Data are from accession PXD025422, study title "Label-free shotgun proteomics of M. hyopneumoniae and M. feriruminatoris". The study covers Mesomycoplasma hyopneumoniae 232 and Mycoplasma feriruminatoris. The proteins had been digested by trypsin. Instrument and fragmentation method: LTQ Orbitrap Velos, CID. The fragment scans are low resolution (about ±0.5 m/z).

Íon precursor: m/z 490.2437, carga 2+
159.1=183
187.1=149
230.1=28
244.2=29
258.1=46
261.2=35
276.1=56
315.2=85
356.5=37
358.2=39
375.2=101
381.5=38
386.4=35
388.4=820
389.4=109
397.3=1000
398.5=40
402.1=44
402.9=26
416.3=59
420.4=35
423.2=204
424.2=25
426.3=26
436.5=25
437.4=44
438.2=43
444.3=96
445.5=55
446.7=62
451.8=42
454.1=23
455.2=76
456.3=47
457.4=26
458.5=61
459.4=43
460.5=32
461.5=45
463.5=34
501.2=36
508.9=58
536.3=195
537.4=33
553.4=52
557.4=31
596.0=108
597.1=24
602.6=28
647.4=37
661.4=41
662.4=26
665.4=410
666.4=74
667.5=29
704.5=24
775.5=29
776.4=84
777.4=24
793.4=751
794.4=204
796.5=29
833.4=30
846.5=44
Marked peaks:
mz,ion
276.1,y2
423.2,y3
536.3,y4
665.4,y5
793.4,y6
397.3,y6^2
187.1,b2
315.2,b3
444.3,b4
557.4,b5
704.5,b6
833.4,b7
258.1,y2-18
647.4,y5-18
776.4,y6-17
388.4,y6-18^2
426.3,b4-18
159.1,a2
424.2,y3 iso1
537.4,y4 iso1
666.4,y5 iso1
777.4,y6-17 iso1
794.4,y6 iso1
Call: SVQEIM[Oxidation]EK [99%]
Mods: oxidation on M6; Elemental formula: C40H70N10O16S; Calculated mass: 978.4692 Da; Precursor error: +3.7 ppm; Matched intensity: 72%; Bonds covered: 6 of 7; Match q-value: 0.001; Protein: DNA-directed RNA polymerase subunit alpha (rpoA, Q601I9); Precursor neutral mass: 978.473 Da; Residues whose order the peaks leave open: S1-V2